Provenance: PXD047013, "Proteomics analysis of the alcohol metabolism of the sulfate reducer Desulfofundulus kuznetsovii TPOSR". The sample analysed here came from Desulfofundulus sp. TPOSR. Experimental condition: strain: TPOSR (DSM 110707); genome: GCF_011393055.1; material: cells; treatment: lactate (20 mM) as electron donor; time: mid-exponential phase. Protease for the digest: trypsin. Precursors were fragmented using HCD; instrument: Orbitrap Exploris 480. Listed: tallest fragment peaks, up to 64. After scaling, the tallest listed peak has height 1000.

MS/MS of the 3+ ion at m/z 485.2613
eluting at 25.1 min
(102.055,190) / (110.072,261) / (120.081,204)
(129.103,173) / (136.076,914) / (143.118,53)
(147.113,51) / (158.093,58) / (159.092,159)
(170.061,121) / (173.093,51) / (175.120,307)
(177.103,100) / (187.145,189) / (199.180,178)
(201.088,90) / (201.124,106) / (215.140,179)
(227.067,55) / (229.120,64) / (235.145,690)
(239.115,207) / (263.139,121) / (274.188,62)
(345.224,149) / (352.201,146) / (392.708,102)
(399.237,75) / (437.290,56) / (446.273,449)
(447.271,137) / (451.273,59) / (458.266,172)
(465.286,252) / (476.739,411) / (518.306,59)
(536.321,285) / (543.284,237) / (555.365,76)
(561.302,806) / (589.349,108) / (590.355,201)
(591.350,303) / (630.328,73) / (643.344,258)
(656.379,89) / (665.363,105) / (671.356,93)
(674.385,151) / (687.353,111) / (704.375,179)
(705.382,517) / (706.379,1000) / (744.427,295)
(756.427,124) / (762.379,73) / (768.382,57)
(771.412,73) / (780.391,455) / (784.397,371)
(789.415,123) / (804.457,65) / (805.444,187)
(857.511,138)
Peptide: HTLLAEDLDTAVR 0.99
PTMs: none | Elemental formula: C62H104N18O22 | Precursor mass error: +3.3 ppm | Bond coverage: 11 of 12 | Order not fixed by the main ion series: H1-T2
Identified fragments: y_1 (175.120); y_2 (274.188); y_3 (345.224); y_4 (446.273); y_5 (561.302); y_6 (674.385); y_7 (789.415); b_2 (239.115); b_3 (352.201); b_4 (465.286); b_5 (536.321); b_6 (665.363); b_7 (780.391); y_1-NH3 (158.093); y_5-H2O (543.284); y_6-H2O (656.379); y_7-H2O (771.412); b_4-H2O (447.271); b_5-H2O (518.306); b_7-H2O (762.379); a_4 (437.290); imm E (102.055); imm H (110.072)